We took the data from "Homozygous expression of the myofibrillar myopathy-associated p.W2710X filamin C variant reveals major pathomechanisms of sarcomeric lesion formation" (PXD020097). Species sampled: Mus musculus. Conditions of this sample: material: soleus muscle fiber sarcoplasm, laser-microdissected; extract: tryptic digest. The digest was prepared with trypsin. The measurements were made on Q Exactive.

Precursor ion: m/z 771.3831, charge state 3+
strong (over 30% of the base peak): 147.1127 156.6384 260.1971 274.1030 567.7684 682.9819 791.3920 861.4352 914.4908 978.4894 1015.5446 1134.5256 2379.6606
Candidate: (+57.02)-SEFKLELDDVTSNM(+15.99)EQIIK
ID confidence: 35%
Assignments: 147.1127 (y1) | 260.1971 (y2) | 978.4894 (y8) | 274.1030 (b2) | 791.3920 (b6) | 1134.5256 (b9) | 567.7684 (b9²⁺) | 914.4908 (y8-CH4SO) | 1015.5446 (y9-CH4SO)